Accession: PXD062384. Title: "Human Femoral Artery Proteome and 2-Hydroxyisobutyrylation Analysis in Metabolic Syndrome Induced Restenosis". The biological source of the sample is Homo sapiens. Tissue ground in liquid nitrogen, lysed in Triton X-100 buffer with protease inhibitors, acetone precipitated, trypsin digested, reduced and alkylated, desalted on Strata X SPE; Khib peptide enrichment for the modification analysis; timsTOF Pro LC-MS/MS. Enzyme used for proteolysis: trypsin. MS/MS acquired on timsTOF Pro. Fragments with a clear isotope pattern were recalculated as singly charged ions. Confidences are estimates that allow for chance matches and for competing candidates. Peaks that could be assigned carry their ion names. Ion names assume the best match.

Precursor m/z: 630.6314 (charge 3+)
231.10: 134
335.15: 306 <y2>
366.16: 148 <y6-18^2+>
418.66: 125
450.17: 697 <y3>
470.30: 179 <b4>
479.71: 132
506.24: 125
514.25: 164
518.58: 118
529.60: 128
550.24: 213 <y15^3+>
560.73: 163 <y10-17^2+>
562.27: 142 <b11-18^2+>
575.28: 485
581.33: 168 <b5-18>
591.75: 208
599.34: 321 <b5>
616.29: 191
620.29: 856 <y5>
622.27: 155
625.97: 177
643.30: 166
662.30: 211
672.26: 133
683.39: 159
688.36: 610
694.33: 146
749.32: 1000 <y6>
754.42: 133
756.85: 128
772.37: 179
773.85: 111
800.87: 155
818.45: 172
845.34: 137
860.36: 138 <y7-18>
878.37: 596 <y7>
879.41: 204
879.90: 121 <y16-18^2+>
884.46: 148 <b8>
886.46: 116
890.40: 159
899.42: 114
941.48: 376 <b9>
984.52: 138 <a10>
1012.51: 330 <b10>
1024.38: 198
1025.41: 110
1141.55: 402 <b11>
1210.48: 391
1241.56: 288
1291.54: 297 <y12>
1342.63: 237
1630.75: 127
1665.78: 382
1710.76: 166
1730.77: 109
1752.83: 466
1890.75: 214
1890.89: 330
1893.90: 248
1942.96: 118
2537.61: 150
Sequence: LKVEEPGMGAEEAVDC[Carbamidomethyl]R
Match confidence: 99%
Formula: C77H128N22O29S2
Theoretical neutral mass: 1888.8659 Da
Mass error: +3.4 ppm
Backbone bonds with an ion: 10 of 16
Measured neutral mass: 1888.872 Da
Residues the ladder does not order: L1-K2, V3-E4, P6-M8, A13-V14, C16-R17